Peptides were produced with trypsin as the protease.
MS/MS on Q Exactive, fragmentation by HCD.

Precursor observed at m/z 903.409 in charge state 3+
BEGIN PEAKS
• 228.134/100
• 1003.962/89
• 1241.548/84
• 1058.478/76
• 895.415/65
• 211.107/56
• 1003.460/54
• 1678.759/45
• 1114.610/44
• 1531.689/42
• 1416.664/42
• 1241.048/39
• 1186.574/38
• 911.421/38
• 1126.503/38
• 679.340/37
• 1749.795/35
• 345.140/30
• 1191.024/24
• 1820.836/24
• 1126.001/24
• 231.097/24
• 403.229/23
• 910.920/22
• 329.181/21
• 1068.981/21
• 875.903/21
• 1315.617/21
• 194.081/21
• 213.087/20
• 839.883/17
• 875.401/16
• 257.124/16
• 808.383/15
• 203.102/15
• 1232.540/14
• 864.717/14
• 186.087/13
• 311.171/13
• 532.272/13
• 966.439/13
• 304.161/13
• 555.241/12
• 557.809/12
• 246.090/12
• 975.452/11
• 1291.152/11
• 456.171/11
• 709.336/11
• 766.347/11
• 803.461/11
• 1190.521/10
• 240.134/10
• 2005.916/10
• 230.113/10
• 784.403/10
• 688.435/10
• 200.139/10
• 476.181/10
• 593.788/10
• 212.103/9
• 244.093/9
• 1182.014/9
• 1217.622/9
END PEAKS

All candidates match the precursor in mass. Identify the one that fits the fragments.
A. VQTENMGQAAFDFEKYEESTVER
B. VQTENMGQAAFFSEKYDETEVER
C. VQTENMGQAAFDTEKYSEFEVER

Answer C: VQTENMGQAAFDTEKYSEFEVER.

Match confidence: 99%
Matched peaks: [(186.087, "int GQ"), (200.139, "a(2)"), (203.102, "int TE-CO"), (211.107, "b(2)-NH3"), (212.103, "int QT-H2O"), (213.087, "int TE-H2O"), (228.134, "b(2)"), (230.113, "int QT"), (231.097, "int TE"), (244.093, "int EN"), (246.090, "int NM"), (257.124, "int GQA"), (304.161, "y(2)"), (311.171, "b(3)-H2O"), (329.181, "b(3)"), (345.140, "int TEN"), (403.229, "y(3)"), (476.181, "int TENM"), (532.272, "y(4)"), (555.241, "b(5)-NH3"), (593.788, "y(9)(2+)"), (679.340, "y(5)"), (766.347, "y(12)(2+)"), (808.383, "y(6)"), (839.883, "y(13)(2+)"), (875.401, "y(14)(2+)"), (875.903, "y(14)(2+) M+1"), (895.415, "y(7)"), (910.920, "y(15)(2+)"), (911.421, "y(15)(2+) M+1"), (966.439, "y(16)-NH3(2+)"), (1003.460, "y(17)(2+)"), (1003.962, "y(17)(2+) M+1"), (1058.478, "y(8)"), (1068.981, "y(18)(2+)"), (1126.001, "y(19)(2+)"), (1126.503, "y(19)(2+) M+1"), (1182.014, "y(20)-NH3(2+)"), (1186.574, "y(9)"), (1190.521, "y(20)(2+)"), (1191.024, "y(20)(2+) M+1"), (1232.540, "y(21)-NH3(2+)"), (1241.048, "y(21)(2+)"), (1241.548, "y(21)(2+) M+1"), (1315.617, "y(10)"), (1416.664, "y(11)"), (1531.689, "y(12)"), (1678.759, "y(13)"), (1749.795, "y(14)"), (1820.836, "y(15)"), (2005.916, "y(17)")]